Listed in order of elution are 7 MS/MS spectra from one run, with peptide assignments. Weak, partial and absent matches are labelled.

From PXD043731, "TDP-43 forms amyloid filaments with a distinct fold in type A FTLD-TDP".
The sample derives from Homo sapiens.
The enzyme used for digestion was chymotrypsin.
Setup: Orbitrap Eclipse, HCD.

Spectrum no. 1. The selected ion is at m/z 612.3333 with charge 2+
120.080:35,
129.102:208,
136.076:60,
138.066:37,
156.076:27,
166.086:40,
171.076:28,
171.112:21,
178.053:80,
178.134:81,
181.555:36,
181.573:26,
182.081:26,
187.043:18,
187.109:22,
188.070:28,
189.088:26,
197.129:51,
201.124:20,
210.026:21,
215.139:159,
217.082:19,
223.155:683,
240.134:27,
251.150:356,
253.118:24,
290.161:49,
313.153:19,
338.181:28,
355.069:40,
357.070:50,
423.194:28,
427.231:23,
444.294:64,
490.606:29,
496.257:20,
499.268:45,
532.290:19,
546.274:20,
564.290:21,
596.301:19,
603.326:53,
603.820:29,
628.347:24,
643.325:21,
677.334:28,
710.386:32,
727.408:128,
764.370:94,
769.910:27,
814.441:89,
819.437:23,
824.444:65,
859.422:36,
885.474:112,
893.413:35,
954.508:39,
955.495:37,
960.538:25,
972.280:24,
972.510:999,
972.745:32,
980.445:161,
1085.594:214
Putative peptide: HISASPADRGVL picked at isotope +1
Posterior probability: 99%
Matched intensity: 57% | Bonds covered: 7 of 11 | Taxon: Homo sapiens
Assignments:
y10: 972.510
a2: 223.155
b2: 251.150
y11: 1085.594
y7: 727.408
y9: 885.474
y8: 814.441
y4: 444.294
y10-H2O: 954.508
y10-NH3: 955.495
y7-NH3: 710.386
b3: 338.181
b5: 496.257
b11^2: 546.274
IS internal: 201.124

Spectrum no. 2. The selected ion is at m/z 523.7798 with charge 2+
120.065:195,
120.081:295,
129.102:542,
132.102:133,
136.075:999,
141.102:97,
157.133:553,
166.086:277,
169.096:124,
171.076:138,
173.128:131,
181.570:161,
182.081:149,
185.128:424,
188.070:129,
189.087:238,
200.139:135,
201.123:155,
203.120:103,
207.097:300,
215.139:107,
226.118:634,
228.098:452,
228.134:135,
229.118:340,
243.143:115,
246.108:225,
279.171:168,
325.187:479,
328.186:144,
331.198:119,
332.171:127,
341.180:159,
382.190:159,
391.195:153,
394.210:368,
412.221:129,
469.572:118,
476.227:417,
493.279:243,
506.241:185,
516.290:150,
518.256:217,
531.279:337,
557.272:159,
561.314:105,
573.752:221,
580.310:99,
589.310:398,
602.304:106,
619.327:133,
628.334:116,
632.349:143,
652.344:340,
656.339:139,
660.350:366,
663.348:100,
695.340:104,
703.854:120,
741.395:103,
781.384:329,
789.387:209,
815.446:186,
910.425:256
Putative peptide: AIYPAPQVST
Posterior probability: 99%
Precursor error: +0.6 ppm | Matched intensity: 32% | Bonds covered: 6 of 9 | Specificity: one end was not made by the enzyme
Assignments:
imm. Y: 136.075
a2: 157.133
PQV internal: 325.187
b2: 185.128
PAPQ internal: 394.210
y5: 531.279
y2: 207.097
PAPQV internal: 493.279
y2-H2O: 189.087
y1: 120.065
b5: 516.290
PQVS internal: 412.221
y6: 602.304
b7: 741.395
PAPQVS internal: 580.310

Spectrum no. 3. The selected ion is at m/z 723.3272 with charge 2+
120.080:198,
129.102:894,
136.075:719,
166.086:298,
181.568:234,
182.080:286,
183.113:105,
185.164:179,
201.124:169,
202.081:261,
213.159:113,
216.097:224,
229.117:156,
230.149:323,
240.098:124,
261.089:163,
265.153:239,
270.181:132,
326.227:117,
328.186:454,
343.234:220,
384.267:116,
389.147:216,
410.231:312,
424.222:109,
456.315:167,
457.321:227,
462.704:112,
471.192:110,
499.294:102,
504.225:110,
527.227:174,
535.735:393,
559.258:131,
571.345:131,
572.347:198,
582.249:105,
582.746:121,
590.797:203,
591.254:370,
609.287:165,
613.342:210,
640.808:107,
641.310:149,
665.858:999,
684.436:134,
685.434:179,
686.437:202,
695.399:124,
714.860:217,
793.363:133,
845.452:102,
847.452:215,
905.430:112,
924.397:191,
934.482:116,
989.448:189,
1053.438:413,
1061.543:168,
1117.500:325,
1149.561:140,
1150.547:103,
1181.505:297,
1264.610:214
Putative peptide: KKM[Oxidation]EMEMEQVF
Posterior probability: 50%
Alternatives: KKMEM[Oxidation]EMEQVF (confidence 50%)
The site of the modification is ambiguous.
Taxon: Homo sapiens
Assignments, taking the likeliest candidate:
b8: 1053.438
b9^2: 591.254
b9-CH4SO: 1117.500
y1: 166.086
b9: 1181.505
y2: 265.153
imm. F: 120.080
b7: 924.397
b8-CH4SO: 989.448
b8^2: 527.227
b6: 793.363
b9-NH3^2: 582.746
b7^2: 462.704
b9-H2O^2: 582.249

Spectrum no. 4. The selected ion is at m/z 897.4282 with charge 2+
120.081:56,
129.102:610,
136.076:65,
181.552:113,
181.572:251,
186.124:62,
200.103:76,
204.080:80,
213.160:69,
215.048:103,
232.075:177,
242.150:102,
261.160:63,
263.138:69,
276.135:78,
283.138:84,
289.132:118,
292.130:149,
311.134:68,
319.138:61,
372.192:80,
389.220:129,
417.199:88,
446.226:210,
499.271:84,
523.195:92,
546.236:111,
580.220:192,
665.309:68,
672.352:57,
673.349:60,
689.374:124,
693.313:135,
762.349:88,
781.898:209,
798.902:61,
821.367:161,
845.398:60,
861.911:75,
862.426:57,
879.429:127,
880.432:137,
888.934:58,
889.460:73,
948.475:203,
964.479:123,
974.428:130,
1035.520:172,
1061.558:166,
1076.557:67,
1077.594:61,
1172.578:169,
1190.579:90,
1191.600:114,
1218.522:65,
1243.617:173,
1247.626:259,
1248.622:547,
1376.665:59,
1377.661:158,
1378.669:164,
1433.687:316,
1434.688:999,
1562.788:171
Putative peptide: AC[Carbamidomethyl]KGEGEIC[Carbamidomethyl]VRGPNVF picked at isotope +1
Posterior probability: 99%
Matched intensity: 38% | Bonds covered: 7 of 15 | Taxon: Homo sapiens
Assignments:
y13+i: 1434.688
y11+i: 1248.622
y13: 1433.687
y11: 1247.626
y8: 948.475
b2: 232.075
y9: 1061.558
y12+2i: 1378.669
y12+i: 1377.661
y6: 689.374
b5: 546.236
a2: 204.080
y6-NH3+i: 673.349
y12: 1376.665
y6-NH3: 672.352
imm. F: 120.081

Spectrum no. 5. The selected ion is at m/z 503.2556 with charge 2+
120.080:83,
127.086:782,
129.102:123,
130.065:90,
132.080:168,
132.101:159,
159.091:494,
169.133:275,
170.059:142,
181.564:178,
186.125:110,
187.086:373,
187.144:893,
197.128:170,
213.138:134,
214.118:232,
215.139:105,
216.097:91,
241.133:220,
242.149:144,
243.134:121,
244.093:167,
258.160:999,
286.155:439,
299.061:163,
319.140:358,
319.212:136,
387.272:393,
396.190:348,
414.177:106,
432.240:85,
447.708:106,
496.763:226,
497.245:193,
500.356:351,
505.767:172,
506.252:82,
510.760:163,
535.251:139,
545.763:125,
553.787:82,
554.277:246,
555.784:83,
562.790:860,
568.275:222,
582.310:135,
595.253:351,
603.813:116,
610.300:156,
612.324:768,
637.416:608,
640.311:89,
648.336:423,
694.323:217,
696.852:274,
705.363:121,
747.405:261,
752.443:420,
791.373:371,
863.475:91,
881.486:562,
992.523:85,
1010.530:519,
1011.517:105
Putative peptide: TLPVFEHY
Posterior probability: 80%
Assignments:
a2: 187.144
y6: 791.373
y2: 319.140
y4: 595.253
y6^2: 396.190
y5: 694.323
b2-H2O: 197.128
b2: 215.139
imm. F: 120.080

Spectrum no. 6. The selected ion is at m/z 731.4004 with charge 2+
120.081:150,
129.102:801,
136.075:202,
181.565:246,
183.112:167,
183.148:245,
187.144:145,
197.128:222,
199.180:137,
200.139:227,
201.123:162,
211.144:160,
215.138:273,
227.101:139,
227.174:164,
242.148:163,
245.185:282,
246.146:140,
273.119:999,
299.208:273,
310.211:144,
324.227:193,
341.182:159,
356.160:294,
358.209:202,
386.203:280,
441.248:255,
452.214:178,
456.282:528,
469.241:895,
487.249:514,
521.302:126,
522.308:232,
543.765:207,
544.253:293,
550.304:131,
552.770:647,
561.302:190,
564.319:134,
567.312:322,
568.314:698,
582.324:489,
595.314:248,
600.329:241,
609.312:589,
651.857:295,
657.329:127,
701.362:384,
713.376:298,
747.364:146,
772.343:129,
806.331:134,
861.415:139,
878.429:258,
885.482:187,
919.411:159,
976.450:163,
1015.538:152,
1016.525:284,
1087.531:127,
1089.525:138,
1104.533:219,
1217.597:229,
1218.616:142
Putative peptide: KAVFDAN[Deamidated]NKDILL
Posterior probability: 90%
Alternatives: KAVFDANN[Deamidated]KDILL (confidence 10%)
The site of the modification is ambiguous.
Precursor error: -0.9 ppm | Matched intensity: 23% | Bonds covered: 8 of 12 | Taxon: Homo sapiens
Assignments, taking the likeliest candidate:
b10^2: 552.770
b11^2: 609.312
b10-NH3^2: 544.253
y9: 1016.525
y2: 245.185
b3: 299.208
b2: 200.139
b10: 1104.533
b10-H2O^2: 543.765
b5: 561.302
b2-NH3: 183.112
y2-H2O: 227.174
imm. F: 120.081
b7: 747.364
b8: 861.415

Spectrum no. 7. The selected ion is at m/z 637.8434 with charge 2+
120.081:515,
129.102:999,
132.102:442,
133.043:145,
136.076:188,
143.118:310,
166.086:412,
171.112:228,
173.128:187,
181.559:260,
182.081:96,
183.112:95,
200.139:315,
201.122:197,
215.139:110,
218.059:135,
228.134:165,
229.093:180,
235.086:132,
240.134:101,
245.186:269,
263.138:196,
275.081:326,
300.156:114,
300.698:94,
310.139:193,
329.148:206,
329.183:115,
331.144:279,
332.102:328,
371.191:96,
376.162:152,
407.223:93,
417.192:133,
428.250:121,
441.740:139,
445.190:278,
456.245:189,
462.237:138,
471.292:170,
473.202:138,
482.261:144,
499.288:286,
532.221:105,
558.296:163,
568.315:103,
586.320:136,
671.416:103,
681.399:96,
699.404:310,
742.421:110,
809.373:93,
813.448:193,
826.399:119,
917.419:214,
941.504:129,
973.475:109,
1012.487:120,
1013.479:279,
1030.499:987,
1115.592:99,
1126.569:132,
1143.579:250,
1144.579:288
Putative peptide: AKEGISINC[Carbamidomethyl]GLL
Posterior probability: 99%
Precursor error: +1.7 ppm | Matched intensity: 44% | Bonds covered: 9 of 11 | Specificity: one end was not made by the enzyme
Assignments:
b10: 1030.499
y1: 132.102
NC[Carbamidomethyl]G internal: 332.102
b2: 200.139
b7: 699.404
b11+i: 1144.579
b5: 499.288
C[Carbamidomethyl]GL internal: 331.144
b10-NH3: 1013.479
y2: 245.186
b11: 1143.579
b8: 813.448
a5: 471.292
imm. C(cam): 133.043
b5-NH3: 482.261
y4: 462.237
b6: 586.320
KEGI internal: 428.250
b10-H2O: 1012.487
b3: 329.183
EGI internal: 300.156
b9: 973.475
b6-H2O: 568.315
a11: 1115.592
b7-H2O: 681.399
b2-NH3: 183.112
b8^2: 407.223